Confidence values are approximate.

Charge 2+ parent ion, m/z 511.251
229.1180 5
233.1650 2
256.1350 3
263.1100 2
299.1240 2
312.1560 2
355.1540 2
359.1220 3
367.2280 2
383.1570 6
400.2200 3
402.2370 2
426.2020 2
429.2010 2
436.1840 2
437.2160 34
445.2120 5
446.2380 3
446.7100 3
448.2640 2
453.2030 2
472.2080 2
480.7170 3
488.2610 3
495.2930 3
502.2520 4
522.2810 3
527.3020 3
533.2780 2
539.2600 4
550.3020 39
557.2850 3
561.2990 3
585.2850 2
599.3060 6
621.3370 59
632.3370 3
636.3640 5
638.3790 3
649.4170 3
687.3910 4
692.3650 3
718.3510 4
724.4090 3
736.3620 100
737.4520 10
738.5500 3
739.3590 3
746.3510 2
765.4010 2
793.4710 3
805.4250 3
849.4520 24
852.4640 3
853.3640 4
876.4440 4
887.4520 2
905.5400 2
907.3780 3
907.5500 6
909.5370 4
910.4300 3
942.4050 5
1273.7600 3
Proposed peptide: GDIDAIFDR
Reliability: 99%
Cleavages seen: 5 of 8
Assigned peaks:
DI internal 229.1180
b4-H2O 383.1570
y3 437.2160
b5 472.2080
p-H2O++ 502.2520
y4-NH3 533.2780
y4 550.3020
b6 585.2850
y5 621.3370
y6-H2O 718.3510
y6 736.3620
y7 849.4520

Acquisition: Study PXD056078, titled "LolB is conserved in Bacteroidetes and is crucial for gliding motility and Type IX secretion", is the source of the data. The sample originates from Flavobacterium johnsoniae. Digestion was done with trypsin. Recorded on timsTOF Pro.